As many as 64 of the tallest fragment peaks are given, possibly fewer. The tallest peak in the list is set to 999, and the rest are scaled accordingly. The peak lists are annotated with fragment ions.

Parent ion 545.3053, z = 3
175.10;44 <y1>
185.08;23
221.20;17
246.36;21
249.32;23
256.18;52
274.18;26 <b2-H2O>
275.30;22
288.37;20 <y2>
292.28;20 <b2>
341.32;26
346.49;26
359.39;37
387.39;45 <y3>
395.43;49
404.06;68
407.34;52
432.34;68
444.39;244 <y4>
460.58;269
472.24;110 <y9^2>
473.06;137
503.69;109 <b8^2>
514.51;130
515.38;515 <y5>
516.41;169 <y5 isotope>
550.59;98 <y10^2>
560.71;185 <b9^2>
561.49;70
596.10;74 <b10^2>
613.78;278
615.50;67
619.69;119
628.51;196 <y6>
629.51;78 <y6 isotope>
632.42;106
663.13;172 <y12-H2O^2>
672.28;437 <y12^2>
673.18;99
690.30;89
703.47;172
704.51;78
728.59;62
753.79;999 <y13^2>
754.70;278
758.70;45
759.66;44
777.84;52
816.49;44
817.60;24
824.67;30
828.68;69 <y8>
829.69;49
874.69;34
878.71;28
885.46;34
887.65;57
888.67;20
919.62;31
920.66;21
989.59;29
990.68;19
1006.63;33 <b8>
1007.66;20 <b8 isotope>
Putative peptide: KYQDRDSLIAGVIR (confident, 99%)
Modifications: none | Mass error: -0.4 ppm | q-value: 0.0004 | From protein: TBC1 domain family member 17 (TBC1D17, Q9HA65) | Location: 23-36 | Species: Homo sapiens | Precursor neutral mass: 1632.894 Da | Order not fixed by the main ion series: Q3-D4, S7-L8

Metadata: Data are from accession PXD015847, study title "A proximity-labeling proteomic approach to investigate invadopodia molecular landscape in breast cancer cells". The material is from Homo sapiens. Recorded for this sample: strain: MDA-MB-231; material: cells; extract: avidin pulldown of biotinylated proteins. Protease used: trypsin. The spectra were recorded on LTQ Orbitrap Velos. Expect fragment mass errors of up to 0.5 m/z.